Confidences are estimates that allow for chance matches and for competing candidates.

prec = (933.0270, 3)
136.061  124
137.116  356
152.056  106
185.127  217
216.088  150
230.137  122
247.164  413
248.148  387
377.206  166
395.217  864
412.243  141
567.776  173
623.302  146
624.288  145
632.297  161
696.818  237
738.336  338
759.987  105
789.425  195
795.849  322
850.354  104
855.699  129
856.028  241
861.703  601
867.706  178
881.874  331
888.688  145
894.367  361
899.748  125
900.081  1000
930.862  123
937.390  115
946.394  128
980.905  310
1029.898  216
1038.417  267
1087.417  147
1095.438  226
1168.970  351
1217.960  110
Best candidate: QK(+8)FNDS(ph)EGDDT(ph)EETEDYR(+10)QFR(+10)
Posterior probability: 0.99
Elemental formula: C90[13C]18H159N21[15N]10O51P2
Intensity explained: 48%
Organism: Homo sapiens
Observed mass: 2796.059 Da
Order taken from the database: Q1-F3, N4-E7, G8-T11, T14-D16, Y17-F20
Annotated peaks: y1 (185.127) | b2-H2O (247.164) | b2-NH3 (248.148) | y5++ (395.217) | b3 (412.243) | y8++ (567.776) | b5-H2O (623.302) | b5-NH3 (624.288) | y9++ (632.297) | y10++ (696.818) | y11-H3PO4++ (738.336) | y5 (789.425) | y12-H3PO4++ (795.849) | y14-H3PO4++ (881.874) | y14++ (930.862) | y15-H3PO4++ (946.394) | y16-H3PO4++ (1029.898) | y17-H3PO4++ (1087.417) | y19-H3PO4++ (1217.960)

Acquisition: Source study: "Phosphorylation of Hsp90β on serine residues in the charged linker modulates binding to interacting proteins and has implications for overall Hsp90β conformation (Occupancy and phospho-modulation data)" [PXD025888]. The sample was sourced from Homo sapiens. Acquired on Orbitrap Fusion.